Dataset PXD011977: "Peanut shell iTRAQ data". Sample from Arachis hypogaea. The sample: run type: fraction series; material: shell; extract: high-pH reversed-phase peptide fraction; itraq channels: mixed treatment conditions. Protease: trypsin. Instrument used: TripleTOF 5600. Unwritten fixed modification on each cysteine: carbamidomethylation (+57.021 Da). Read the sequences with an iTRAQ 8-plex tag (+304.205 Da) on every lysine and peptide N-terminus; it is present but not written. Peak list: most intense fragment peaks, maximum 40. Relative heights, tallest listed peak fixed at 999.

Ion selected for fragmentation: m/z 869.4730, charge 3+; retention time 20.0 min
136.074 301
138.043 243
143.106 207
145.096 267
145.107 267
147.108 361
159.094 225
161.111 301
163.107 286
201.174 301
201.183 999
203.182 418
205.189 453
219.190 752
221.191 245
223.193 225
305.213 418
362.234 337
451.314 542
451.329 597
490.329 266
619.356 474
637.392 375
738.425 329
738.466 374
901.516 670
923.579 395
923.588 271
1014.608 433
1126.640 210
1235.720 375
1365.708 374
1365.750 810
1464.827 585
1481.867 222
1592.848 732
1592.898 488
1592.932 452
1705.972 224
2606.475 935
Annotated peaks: 136.074 imm. Y | 159.094 imm. W | 305.213 cleaved tag | 362.234 b1 | 451.314 y1 | 637.392 y2 | 901.516 y4 | 923.579 b3 | 1014.608 y5 | 1365.750 b7 | 1464.827 b8 | 1592.898 b9 | 1705.972 b10 | 2606.475 parent
Matches:
- GKEPSEEVQIYTWK | 99%
Modified residues: only the fixed ones; Chemical formula: C98[13C]21H188N27[15N]3O34; Monoisotopic mass: 2605.4520 Da; Mass error: -21.0 ppm; Explained intensity: 40%; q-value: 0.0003; Order taken from the database: K2-E3, P4-E7, Y11-T12